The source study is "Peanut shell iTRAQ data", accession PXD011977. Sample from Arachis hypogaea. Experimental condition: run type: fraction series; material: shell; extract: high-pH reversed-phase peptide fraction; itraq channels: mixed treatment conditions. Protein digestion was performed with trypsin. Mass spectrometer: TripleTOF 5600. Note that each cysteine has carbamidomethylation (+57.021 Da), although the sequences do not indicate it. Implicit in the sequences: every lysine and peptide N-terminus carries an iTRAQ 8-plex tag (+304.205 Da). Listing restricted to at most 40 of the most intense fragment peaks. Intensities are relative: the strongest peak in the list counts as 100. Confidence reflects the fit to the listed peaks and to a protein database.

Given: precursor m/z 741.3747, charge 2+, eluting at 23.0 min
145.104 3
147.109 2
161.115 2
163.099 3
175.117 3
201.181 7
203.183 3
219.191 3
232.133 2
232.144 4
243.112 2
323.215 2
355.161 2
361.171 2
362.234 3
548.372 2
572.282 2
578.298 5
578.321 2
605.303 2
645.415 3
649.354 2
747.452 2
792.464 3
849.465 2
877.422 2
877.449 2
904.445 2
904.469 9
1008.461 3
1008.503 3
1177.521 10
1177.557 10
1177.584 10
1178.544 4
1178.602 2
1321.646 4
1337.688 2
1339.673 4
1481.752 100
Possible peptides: {"GTDAVEMLEGR": "probable"}
Formula: C54[13C]7H104N17[15N]O22S | Calculated monoisotopic mass: 1480.7498 Da | Explained intensity: 53% | Bonds covered: 7 of 10 | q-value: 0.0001 | Precursor neutral mass: 1480.735 Da
Labelled peaks: 175.117 -> y1, 232.144 -> y2, 362.234 -> b1, 578.298 -> b3, 605.303 -> y5, 649.354 -> b4, 877.449 -> b6, 904.445 -> y8, 1008.503 -> b7, 1481.752 -> parent